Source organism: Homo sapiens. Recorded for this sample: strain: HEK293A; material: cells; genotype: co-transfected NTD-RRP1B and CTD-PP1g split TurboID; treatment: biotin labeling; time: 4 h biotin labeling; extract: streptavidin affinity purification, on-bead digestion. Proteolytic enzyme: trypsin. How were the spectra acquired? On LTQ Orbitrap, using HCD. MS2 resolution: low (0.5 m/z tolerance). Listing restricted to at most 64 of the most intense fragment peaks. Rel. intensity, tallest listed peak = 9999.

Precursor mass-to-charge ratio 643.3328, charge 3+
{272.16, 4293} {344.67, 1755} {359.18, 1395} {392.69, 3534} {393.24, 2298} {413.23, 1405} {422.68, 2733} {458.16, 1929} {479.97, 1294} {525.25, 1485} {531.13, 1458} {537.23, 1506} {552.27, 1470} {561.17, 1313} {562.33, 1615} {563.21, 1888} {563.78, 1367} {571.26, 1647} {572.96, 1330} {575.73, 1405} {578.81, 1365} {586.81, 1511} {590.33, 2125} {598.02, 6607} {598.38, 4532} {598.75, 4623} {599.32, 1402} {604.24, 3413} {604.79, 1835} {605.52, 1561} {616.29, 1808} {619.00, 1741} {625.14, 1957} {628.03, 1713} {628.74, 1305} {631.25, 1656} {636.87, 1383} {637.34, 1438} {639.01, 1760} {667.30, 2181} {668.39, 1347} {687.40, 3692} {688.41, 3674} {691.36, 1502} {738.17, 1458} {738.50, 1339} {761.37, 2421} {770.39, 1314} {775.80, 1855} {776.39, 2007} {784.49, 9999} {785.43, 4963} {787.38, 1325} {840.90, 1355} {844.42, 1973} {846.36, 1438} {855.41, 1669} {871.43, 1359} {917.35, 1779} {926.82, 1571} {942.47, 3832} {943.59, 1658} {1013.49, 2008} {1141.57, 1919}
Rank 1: (fo)-ASGKTSQVGAASAPAKESPR [0.70]; else AS(fo)GKTSQVGAASAPAKESPR [0.15]; else something else [0.15]
The doubt is over which residue is modified.
From protein: Treacle protein (TCOF1, Q13428)
Position in protein: 364-383
Taxon: Homo sapiens
Assignments for the leading candidate: y2 = 272.16, b7++ or y6++ = 344.67, y3 = 359.18, y7++ = 392.69, b9++ = 422.68, b10++ = 458.16, b12++ = 537.23, y12-H2O++ or y17+++ = 562.33, b13-H2O++ = 563.78, y12++ = 571.26, b13++ = 572.96, y5 = 616.29, precursor-H2O+++ = 637.34, y6 = 687.40, b17-H2O++ = 776.39, y7 = 784.49, b8 = 787.38, b9 = 844.42, y8 = 855.41, y18++ = 871.43, y9 = 942.47, y9 isotope = 943.59, y10 = 1013.49, y12 = 1141.57